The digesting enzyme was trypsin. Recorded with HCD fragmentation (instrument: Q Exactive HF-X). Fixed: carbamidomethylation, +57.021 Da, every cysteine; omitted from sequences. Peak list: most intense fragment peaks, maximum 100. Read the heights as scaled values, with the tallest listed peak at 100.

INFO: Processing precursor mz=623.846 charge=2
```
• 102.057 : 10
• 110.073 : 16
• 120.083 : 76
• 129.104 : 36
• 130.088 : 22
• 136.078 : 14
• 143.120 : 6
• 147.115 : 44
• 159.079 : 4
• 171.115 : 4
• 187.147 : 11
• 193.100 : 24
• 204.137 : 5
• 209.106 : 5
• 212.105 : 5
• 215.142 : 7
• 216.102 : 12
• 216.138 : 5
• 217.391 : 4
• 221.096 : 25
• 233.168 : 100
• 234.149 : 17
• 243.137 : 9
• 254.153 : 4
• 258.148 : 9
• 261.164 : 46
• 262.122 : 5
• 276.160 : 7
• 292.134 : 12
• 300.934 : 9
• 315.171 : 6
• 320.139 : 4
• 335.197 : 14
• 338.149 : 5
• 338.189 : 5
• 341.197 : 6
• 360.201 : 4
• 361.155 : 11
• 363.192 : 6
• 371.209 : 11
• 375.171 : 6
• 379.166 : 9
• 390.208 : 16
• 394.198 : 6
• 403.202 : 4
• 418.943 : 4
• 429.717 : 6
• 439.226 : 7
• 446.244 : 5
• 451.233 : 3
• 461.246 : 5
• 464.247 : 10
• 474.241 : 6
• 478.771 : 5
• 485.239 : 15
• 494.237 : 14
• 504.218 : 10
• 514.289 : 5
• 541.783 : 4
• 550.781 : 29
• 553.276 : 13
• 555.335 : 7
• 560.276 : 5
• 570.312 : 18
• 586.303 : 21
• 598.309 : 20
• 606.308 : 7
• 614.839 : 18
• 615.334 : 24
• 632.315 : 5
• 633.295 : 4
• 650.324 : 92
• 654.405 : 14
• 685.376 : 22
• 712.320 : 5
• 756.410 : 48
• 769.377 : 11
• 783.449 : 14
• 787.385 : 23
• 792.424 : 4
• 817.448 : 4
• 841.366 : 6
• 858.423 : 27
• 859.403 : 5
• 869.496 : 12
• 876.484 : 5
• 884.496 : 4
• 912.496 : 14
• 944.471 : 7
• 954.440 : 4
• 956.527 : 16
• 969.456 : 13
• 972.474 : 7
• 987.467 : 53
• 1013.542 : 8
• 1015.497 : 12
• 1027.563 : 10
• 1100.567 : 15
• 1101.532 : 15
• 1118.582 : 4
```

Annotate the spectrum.
immonium E (102.06); y1-H2O (129.10); y1-NH3 (130.09); y1 (147.12); y2-H2O (216.14); y2 (234.15); y3 (335.20); b3 (371.21); y4 (464.25); b10-H2O²⁺ (541.78); b5 (555.34); p-H2O²⁺ (614.84); p-NH3²⁺ (615.33); b6 (654.41); b7 (783.45); y8 (876.48); a8 (884.50); b8 (912.50); b9 (1013.54); b10 (1100.57)

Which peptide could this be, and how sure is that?
RVDIAVEETSK (prob. 99%)
Another precursor seems to contribute: FLEAHPNYEK, 2+, precursor 624.32. Ions: b2 (261.16); y2 (276.16); b3 (390.21); y3 (439.23); b4 (461.25); b5 (598.31); y5 (650.32); y6 (787.39); y7 (858.42); b8 (972.47); y8 (987.47)